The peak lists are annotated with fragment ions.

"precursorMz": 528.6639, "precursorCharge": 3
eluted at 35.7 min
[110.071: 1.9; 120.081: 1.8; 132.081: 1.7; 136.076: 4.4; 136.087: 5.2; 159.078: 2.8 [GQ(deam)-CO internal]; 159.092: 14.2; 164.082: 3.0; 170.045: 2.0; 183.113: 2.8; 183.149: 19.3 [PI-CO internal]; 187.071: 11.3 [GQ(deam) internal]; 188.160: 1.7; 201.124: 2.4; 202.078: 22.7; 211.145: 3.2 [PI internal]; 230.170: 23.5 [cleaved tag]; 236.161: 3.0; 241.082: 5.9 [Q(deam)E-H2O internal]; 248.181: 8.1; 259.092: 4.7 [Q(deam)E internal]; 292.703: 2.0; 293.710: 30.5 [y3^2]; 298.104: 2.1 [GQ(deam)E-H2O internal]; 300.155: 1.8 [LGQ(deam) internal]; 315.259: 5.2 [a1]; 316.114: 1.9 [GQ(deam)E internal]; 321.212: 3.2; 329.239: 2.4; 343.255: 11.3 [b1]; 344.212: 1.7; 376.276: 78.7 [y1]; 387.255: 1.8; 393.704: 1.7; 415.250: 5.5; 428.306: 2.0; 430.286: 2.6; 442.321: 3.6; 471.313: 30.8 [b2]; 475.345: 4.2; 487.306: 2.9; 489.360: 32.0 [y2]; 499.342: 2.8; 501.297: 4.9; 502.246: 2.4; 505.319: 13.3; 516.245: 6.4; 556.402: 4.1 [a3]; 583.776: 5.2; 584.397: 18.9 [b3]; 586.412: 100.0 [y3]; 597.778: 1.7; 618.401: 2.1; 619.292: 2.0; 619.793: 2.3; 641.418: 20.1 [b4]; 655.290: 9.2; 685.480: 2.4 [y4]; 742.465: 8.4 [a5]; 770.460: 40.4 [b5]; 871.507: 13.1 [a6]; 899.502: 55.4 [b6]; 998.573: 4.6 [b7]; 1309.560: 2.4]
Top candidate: (tmt)-IQLGQ(deam)EVPIK(tmt)
Probability: 0.99
Calculated monoisotopic mass: 1582.9700 Da
Error: -0.1 ppm
Backbone bonds with an ion: 9 of 9
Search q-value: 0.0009
Residues the ladder does not order: none

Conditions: organism=Chryseobacterium sp. P567. Recorded for this sample: strain: WX1; material: cells; time: 24 h; medium: doxycycline degradation medium. The digestion used trypsin. Which instrument and fragmentation? Orbitrap Exploris 480 and HCD.